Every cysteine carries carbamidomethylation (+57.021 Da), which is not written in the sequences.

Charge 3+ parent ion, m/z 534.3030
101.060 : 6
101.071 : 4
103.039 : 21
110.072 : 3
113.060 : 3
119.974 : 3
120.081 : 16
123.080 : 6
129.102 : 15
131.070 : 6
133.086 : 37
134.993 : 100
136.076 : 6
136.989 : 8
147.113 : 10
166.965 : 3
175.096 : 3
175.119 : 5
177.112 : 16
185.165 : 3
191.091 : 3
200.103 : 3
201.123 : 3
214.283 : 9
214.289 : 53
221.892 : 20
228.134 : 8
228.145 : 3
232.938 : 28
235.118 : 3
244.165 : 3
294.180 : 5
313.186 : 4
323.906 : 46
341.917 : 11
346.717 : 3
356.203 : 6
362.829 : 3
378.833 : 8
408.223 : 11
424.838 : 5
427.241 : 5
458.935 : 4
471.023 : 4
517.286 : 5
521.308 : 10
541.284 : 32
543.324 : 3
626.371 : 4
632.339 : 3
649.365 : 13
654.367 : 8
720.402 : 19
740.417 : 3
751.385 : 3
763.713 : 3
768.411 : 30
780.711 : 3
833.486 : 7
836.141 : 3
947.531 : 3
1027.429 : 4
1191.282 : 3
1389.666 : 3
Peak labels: 147.11 -> y1 +K, 294.18 -> y2 +F, 408.22 -> y3 +N, 521.31 -> y4 +I, 649.37 -> y5 +Q, 720.40 -> y6 +A, 833.49 -> y7 +L, 947.53 -> y8 +N, 228.15 -> b2 +RA, 356.20 -> b3 +Q, 427.24 -> b4 +A, 541.28 -> b5 +N, 654.37 -> b6 +L, 768.41 -> b7 +N, 129.10 -> y1-H2O, 632.34 -> y5-NH3, 751.39 -> b7-NH3, 626.37 -> a6, 740.42 -> a7, 313.19 -> internal LAQ, 101.07 -> immonium Q, 120.08 -> immonium F
Proposed peptides: {"RAQANLNLAQINFK": "99%"}
Mods: none; Molecular formula: C70H117N23O20; Error: +1.7 ppm; Share of listed intensity explained: 31%; Backbone bonds with an ion: 12 of 13; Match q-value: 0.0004; From protein: Sll0180 protein (sll0180, Q55776); Residues: 169-182; Observed mass: 1599.887 Da

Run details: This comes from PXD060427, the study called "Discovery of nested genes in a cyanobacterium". The sample is from Synechocystis sp. PCC 6803. Sample conditions: strain: PCC 6803; material: cells; genotype: wild type with plasmid pVZ322S expressing Chr1_116115-3xFLAG; treatment: bait: Chr1_116115-3xFLAG; time: 24 h after rhamnose induction; medium: CD medium (high-density cultivation); extract: anti-FLAG co-immunoprecipitation eluate. The proteins were cleaved with trypsin. What were the spectra measured on? Q Exactive HF. Fragment m/z values are singly charged equivalents where a charge could be assigned, and as recorded otherwise.